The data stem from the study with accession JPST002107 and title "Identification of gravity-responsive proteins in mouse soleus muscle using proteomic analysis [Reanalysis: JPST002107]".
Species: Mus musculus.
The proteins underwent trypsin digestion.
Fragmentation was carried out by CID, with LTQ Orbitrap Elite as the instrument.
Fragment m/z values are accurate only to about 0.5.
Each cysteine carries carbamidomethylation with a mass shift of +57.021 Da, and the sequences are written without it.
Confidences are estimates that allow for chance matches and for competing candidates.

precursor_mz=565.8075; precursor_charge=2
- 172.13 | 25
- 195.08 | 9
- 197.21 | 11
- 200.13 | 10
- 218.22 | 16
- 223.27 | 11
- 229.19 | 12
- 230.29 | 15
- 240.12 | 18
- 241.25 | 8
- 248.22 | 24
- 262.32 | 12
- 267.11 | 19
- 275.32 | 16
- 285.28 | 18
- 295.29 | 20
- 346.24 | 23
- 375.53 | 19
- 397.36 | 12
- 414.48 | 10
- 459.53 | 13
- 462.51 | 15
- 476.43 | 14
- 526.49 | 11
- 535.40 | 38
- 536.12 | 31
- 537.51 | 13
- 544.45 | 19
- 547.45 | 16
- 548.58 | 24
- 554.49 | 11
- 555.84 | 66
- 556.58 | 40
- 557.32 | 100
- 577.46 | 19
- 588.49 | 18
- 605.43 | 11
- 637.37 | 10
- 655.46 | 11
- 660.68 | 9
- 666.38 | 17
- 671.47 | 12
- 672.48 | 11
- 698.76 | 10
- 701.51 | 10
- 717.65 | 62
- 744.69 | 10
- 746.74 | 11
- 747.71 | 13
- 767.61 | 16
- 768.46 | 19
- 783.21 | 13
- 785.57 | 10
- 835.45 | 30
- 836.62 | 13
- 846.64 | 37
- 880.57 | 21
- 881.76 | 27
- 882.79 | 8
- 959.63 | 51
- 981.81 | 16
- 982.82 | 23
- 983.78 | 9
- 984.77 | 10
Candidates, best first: {"(carb)-QLEEEIKAK": 0.60, "other": 0.40}
Neutral mass: 1129.600 Da
Annotation: 218.22 y2+; 346.24 y3+; 459.53 y4+; 230.29 y4++; 588.49 y5+; 717.65 y6+; 846.64 y7+; 959.63 y8+; 172.13 b1+; 285.28 b2+; 785.57 b6+; 397.36 b3-NH3+; 768.46 b6-NH3+; 556.58 prec-H2O++